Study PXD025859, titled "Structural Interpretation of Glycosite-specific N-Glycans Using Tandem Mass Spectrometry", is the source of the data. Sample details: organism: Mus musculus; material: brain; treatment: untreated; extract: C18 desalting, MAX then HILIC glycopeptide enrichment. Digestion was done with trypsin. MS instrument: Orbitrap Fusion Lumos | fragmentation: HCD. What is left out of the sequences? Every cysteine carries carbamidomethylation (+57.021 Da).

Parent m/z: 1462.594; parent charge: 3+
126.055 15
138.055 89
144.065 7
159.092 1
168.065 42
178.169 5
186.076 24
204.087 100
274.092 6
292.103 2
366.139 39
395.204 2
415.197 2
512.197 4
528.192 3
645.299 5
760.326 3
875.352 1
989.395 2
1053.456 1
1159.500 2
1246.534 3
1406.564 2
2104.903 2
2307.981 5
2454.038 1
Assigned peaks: 138.06 HexNAc fragment oxonium | 144.07 HexNAc fragment oxonium | 159.09 imm W | 168.07 HexNAc-2H2O oxonium | 186.08 HexNAc-H2O oxonium | 204.09 HexNAc oxonium | 366.14 HexHexNAc oxonium | 395.20 y_3 | 415.20 b_3 | 512.20 HexHexNAcFuc oxonium | 528.19 Hex2HexNAc oxonium | 645.30 y_5 | 760.33 y_6 | 875.35 y_7 | 989.40 y_8 | 1159.50 y_10 | 1246.53 y_11 | 1406.56 y_12 | 2104.90 Y0 | 2307.98 Y1 | 2454.04 Y1+Fuc
Top hit: LDWLGNCSGLNDDSYGYR with an N-glycan of about 2280 Da, composition not settled, taking the precursor as the M+1 isotope peak
How sure: good
Also possible: none in contention
Neutral mass: 4384.760 Da